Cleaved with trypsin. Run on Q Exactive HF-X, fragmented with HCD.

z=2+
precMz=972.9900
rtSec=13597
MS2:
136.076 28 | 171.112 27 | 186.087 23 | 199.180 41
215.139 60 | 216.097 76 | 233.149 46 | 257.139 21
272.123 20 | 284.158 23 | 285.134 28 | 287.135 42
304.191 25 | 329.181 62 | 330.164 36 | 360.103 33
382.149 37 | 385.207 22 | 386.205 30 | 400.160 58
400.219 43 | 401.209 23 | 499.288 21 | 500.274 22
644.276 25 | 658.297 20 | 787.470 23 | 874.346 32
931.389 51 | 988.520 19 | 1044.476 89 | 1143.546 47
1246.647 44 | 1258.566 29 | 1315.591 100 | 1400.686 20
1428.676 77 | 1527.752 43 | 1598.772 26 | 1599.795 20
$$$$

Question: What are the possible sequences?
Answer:
1. HFDPFTEGIVDGIVANTL - 0.99

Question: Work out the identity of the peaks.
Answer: {"int(GI)": 171.11, "int(AN)": 186.09, "y2-H2O": 215.14, "int(NT)": 216.10, "y2": 233.15, "a2": 257.14, "int(VDG)": 272.12, "b2": 285.13, "int(ANT)": 287.14, "y3-H2O": 329.18, "y3-NH3": 330.16, "b3-H2O": 382.15, "int(GIVD)": 385.21, "int(VANT)": 386.21, "b3": 400.16, "y4-H2O": 400.22, "y5-H2O": 499.29, "y5-NH3": 500.27, "b5": 644.28, "b12 2+": 658.30, "b8": 931.39, "b9": 1044.48, "b10": 1143.55, "b11": 1258.57, "b12": 1315.59, "a13": 1400.69, "b13": 1428.68, "b14": 1527.75, "b15": 1598.77}

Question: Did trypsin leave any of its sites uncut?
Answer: None.

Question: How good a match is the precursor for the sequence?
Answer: Calculated m/z 972.9887 implies an error of +1.3 ppm.